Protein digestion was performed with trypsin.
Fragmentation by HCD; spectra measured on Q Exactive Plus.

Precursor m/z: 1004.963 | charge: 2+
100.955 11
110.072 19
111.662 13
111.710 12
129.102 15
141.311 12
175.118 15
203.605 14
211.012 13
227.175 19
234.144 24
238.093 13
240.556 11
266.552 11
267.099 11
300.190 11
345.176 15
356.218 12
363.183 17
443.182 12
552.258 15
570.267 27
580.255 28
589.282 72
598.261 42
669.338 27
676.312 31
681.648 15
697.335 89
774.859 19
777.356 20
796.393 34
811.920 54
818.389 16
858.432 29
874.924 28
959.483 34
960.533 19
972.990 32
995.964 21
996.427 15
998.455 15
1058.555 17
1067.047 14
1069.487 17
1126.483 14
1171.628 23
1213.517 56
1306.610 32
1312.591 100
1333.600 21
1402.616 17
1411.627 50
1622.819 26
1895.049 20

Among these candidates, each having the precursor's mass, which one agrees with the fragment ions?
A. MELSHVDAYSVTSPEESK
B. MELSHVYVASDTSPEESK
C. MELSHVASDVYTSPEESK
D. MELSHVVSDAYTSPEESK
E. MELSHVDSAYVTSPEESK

Candidate D. Counting the matched b and y ions gives 12 for A, 13 for B, 13 for C, 17 for D and 12 for E.

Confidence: secure
Peak annotations:
  1312.591 y12
  697.335 b6
  589.282 y5
  1213.517 y11
  1411.627 y13
  598.261 b5
  796.393 b7
  676.312 y6
  874.924 y16^2
  580.255 b5-H2O
  570.267 a5
  669.338 a6
  234.144 y2
  995.964 prec-H2O^2
  1333.600 b12
  777.356 y7
  774.859 y14^2
  110.072 imm(H)
  363.183 y3
  1402.616 b13-H2O
  1069.487 b10
  818.389 y15^2
  996.427 prec-NH3^2
  345.176 y3-H2O
  998.455 b9
  129.102 y1-H2O
  1126.483 y10